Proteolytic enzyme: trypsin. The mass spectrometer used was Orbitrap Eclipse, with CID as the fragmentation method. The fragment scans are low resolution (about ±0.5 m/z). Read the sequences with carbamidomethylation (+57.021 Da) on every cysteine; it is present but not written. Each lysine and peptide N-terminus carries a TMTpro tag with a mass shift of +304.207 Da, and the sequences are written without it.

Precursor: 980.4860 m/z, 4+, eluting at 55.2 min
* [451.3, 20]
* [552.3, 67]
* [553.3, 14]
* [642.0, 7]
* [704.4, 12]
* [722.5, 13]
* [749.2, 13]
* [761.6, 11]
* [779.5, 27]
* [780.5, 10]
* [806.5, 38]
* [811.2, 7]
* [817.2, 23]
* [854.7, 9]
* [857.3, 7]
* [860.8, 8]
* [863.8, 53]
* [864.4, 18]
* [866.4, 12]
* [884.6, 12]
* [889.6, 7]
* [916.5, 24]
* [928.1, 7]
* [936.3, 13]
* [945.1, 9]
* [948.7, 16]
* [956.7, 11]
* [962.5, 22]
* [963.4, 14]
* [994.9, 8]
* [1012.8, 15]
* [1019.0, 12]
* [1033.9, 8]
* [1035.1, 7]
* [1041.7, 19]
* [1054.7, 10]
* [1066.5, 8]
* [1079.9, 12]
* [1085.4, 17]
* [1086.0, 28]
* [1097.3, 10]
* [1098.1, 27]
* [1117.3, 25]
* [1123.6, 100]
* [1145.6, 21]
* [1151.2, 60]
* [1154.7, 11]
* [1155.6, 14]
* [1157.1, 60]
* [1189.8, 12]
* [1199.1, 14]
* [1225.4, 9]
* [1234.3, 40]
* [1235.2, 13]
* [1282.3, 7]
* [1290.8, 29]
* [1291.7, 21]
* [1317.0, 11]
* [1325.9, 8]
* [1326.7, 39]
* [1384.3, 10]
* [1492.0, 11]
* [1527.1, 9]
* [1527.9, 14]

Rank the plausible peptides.
EDEKGDDVDDPENQNSALADTDASGGLTK
Confidence: 0.99
Other contenders: none found

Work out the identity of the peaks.
- 451.3: y1 +K
- 552.3: y2 +T
- 722.5: y4 +GL
- 779.5: y5 +G
- 866.4: y6 +S
- 1097.3: y19(2+)
- 1154.7: y20(2+) +D
- 642.0: b6(2+)
- 749.2: b8(2+) +DV
- 863.8: b10(2+) +DD
- 1033.9: b13(2+) +PEN
- 1098.1: b14(2+) +Q
- 1234.3: b17(2+) +NSA
- 1290.8: b18(2+) +L
- 1492.0: b22(2+)
- 1527.1: b23(2+) +A
- 704.4: y4-H2O
- 761.6: y5-H2O
- 553.3: y2 13C
- 780.5: y5 13C

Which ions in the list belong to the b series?
b6, b8, b10, b13, b14, b17, b18, b22 and b23.